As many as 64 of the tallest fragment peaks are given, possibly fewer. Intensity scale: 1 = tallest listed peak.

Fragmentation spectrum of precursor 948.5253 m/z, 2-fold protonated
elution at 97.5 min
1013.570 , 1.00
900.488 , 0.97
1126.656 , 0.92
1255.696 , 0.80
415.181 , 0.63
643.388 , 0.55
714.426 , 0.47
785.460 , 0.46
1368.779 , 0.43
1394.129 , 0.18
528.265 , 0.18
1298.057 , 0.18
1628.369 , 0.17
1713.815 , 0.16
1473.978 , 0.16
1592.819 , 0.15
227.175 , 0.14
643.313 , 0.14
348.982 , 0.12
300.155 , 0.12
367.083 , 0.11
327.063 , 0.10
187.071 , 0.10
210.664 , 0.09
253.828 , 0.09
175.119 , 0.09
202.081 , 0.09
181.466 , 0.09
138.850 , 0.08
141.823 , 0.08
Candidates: {"LDGELLELLDAAGAVQLR": 0.99}
Modified residues: none; Error: -0.2 ppm; Explained intensity: 78%; Backbone bonds with an ion: 10 of 17; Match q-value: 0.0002; Protein's organism: Candidatus Thiodictyon; Residues the ladder does not order: L1-E4, G13-L17
Annotated peaks: y1 at 175.119, y6 at 643.388, y7 at 714.426, y8 at 785.460, y9 at 900.488, y10 at 1013.570, y11 at 1126.656, y12 at 1255.696, y13 at 1368.779, b4 at 415.181, b5 at 528.265, int(GE) at 187.071, int(LL) at 227.175, int(GEL) at 300.155

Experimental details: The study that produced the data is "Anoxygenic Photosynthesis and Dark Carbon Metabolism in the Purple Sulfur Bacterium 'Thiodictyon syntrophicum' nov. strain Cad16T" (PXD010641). Sample source (organism): Candidatus Thiodictyon syntrophicum str. Cad16. For digestion, trypsin was used. Precursors were fragmented using HCD; instrument: Q Exactive.